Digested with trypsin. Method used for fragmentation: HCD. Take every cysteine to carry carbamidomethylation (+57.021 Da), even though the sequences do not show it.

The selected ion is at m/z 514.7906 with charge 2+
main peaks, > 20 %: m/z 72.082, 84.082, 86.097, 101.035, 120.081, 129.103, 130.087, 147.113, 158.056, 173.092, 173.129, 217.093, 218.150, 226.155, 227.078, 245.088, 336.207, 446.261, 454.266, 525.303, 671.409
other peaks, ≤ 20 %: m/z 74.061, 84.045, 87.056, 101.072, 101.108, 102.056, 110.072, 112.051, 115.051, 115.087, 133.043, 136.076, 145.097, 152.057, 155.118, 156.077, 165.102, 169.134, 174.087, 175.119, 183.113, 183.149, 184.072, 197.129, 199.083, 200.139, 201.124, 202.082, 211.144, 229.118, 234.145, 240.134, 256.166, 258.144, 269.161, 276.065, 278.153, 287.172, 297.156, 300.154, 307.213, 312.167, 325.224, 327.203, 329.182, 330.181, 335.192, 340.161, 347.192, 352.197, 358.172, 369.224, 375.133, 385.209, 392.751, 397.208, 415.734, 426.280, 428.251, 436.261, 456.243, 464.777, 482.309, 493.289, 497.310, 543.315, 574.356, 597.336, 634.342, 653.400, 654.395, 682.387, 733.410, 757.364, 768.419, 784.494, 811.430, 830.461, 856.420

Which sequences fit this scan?
[Carbamyl]-GGSLPKVEAK
How sure: 0.99
Alternatives: none close

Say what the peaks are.
immonium V 72.082, immonium E-H2O 84.045, immonium K-NH3 84.082, immonium L/I 86.097, b1 101.035, immonium K 101.108, immonium E 102.056, y1-H2O 129.103, y1-NH3 130.087, y1 147.113, b2 158.056, internal-LP-CO 183.149, y2-H2O 200.139, y2-NH3 201.124, internal-LP 211.144, a3 217.093, y2 218.150, internal-PK 226.155, b3-H2O 227.078, internal-VE 229.118, internal-GSL-H2O 240.134, b3 245.088, internal-GSL 258.144, internal-VEA 300.154, internal-PKV 325.224, y6-H2O++ 327.203, y3-H2O 329.182, y6++ 336.207, b4-H2O 340.161, y3 347.192, b4 358.172, y7++ 392.751, y4-H2O 428.251, y4 446.261, internal-PKVE 454.266, y9++ 464.777, internal-PKVEA 525.303, y5 574.356, y6-H2O 653.400, a7 654.395, y6 671.409, b7 682.387, y7 784.494, b8 811.430

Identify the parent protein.
Nucleophosmin (NPM1, P06748), residues 258 to 267.

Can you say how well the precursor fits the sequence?
m/z calculated: 514.7904. Resulting error: +0.4 ppm.

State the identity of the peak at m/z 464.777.
For m/z 464.777, the assignment is y9++: the last 9 residues (GSLPKVEAK), charge 2+.